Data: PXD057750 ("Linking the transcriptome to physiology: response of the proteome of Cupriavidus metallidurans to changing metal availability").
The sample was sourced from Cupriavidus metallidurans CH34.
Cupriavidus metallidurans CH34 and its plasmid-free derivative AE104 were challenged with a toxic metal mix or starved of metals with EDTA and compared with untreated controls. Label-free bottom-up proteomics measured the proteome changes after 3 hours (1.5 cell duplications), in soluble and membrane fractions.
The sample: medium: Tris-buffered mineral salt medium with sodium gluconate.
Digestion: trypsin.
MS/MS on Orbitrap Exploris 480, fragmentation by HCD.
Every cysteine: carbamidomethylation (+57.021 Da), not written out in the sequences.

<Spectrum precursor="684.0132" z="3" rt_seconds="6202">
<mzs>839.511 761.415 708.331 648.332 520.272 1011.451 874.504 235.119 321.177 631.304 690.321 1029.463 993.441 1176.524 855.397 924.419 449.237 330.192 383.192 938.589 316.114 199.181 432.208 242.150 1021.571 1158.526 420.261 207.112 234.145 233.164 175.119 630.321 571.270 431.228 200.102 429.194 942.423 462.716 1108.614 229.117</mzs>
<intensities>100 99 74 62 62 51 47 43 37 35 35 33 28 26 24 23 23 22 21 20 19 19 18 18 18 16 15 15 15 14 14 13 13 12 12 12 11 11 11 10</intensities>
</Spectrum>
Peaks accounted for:
- y2 +SK, 234.145
- y3 +S, 321.177
- y4 +Q, 449.237
- y5 +A, 520.272
- y6 +Q, 648.332
- y7 +L, 761.415
- y8 +L, 874.504
- y9 +F, 1021.571
- y10 +S, 1108.614
- b2 +HP, 235.119
- b7, 708.331
- b8 +F, 855.397
- b9 +S, 942.423
- b10 +S, 1029.463
- b11 +F, 1176.524
- y4-H2O, 431.228
- y4-NH3, 432.208
- y6-H2O, 630.321
- y6-NH3, 631.304
- b3-H2O, 330.192
- b7-H2O, 690.321
- b9-H2O, 924.419
- b9-H2O^2, 462.716
- b10-H2O, 1011.451
- b11-H2O, 1158.526
- int(QA), 200.102
- int(LQ), 242.150
- int(PLSASD), 571.270
Best match: HPLSASDFSSFLLQAQSSK, firm
Modified residues: none; Formula: C91H140N24O30; Calculated mass: 2049.0167 Da; Error: +0.5 ppm; Share of listed intensity explained: 75%; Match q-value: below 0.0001; Protein: ABC-type transporter, periplasmic component (Rmet_3518, Q1LHI6); Observed mass: 2049.018 Da; Residues whose order the peaks leave open: H1-P2, L3-D7, S18-K19